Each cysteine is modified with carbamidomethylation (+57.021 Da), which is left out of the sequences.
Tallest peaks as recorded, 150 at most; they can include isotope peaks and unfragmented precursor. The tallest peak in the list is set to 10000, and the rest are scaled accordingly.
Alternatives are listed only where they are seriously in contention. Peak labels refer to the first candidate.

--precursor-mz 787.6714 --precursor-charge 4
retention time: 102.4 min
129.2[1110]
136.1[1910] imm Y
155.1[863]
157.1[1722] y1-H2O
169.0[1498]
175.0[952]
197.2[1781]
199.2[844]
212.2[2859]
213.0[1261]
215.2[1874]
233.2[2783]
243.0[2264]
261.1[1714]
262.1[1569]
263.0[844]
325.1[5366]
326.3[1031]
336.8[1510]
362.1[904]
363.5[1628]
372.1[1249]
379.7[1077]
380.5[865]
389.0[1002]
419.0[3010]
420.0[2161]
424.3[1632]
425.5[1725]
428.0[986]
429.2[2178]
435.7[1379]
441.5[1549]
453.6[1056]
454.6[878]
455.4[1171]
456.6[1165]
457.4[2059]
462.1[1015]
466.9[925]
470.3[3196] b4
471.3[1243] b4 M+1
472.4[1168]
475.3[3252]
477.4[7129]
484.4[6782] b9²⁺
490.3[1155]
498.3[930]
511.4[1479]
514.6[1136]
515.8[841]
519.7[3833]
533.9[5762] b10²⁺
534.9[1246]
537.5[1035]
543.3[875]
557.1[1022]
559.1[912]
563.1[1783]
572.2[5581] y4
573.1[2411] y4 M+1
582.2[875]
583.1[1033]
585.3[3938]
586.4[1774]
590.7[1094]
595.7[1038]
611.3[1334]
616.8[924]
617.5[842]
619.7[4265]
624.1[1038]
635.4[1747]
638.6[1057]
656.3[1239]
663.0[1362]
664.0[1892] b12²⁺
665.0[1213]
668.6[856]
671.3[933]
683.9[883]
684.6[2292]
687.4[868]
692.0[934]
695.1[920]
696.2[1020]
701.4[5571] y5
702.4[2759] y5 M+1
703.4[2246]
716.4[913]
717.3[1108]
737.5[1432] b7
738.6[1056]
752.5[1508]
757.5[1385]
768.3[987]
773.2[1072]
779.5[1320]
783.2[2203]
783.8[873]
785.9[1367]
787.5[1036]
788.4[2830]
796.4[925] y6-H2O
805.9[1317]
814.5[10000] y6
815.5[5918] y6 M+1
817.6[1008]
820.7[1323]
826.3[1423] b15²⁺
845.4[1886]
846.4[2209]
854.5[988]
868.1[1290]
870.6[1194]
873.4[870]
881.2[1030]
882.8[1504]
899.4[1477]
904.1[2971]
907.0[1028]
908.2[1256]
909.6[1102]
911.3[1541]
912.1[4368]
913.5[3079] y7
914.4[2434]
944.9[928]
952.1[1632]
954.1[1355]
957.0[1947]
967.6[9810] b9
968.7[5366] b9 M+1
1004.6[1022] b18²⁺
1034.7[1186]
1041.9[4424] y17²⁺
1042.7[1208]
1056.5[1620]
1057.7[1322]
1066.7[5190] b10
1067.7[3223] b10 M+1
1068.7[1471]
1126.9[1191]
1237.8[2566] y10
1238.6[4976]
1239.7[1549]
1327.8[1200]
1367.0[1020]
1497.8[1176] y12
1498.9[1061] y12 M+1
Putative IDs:
1) VTRIPGLTEVPYPVQMEPNLVIEFYSR, confident
Modifications: none | Chemical formula: C145H227N35O41S | Calculated monoisotopic mass: 3146.6474 Da | Precursor mass error: +2.9 ppm | Matched intensity: 33% | Bonds covered: 12 of 26 | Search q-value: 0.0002 | Protein match: Small ribosomal subunit protein uS4 (rpsD, A9W966) | Neutral mass: 3146.656 Da

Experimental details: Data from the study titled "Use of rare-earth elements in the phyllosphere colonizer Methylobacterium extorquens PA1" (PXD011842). The sample originates from Methylorubrum extorquens PA1. Sample conditions: strain: PA1; material: bacterial cells. Protease used: trypsin. Acquired on Orbitrap Fusion with HCD. Low-resolution MS/MS; allow 0.5 m/z on fragment masses.